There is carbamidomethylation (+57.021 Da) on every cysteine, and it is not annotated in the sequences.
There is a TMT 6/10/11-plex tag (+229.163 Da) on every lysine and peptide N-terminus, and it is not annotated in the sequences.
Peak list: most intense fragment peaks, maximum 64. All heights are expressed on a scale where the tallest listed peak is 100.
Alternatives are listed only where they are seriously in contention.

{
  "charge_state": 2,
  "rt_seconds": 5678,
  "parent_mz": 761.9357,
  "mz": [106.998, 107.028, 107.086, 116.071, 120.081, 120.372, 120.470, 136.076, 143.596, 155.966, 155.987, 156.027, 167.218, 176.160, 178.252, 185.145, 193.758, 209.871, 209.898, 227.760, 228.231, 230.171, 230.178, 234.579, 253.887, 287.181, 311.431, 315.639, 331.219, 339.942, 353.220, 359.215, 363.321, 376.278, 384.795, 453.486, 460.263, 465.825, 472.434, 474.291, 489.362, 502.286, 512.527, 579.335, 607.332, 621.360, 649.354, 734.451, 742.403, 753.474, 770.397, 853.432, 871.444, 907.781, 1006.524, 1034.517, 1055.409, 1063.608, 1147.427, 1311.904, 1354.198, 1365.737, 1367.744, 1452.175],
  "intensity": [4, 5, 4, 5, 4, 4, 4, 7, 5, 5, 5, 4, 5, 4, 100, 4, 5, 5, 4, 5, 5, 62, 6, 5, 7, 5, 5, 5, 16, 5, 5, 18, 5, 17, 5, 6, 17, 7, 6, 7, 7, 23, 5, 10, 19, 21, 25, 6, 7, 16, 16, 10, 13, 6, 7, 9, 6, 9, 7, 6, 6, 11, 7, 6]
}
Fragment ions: 376.278 = y1+ +K | 489.362 = y2+ +L | 753.474 = y4+ +TY | 1063.608 = y6+ +FY | 359.215 = b1+ +E | 460.263 = b2+ +T | 607.332 = b3+ +F | 770.397 = b4+ +Y | 871.444 = b5+ +T | 1034.517 = b6+ +Y | 853.432 = b5-H2O+ | 331.219 = a1+ | 579.335 = a3+ | 742.403 = a4+ | 120.081 = imm. F | 136.076 = imm. Y | 230.171 = tag ion
Candidates:
1) ETFYTYLK 99%
Modified residues: only the fixed ones; Monoisotopic mass: 1521.8485 Da; Precursor error: +5.5 ppm; Intensity explained: 39%; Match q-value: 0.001; Order not fixed by the main ion series: none

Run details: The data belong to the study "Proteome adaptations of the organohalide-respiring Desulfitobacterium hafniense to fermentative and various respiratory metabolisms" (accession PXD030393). Organism of origin: Desulfitobacterium hafniense DCB-2. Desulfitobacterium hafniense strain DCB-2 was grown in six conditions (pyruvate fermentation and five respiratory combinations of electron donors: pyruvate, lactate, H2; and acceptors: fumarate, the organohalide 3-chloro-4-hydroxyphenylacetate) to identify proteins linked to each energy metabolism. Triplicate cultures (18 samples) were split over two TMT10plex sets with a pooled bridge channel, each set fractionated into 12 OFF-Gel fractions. Sample details: strain: DCB-2; material: cells; extract: OFF-Gel peptide fraction; fraction: 06. Protein cleavage by trypsin. Instrument and fragmentation method: Orbitrap Fusion Lumos, HCD.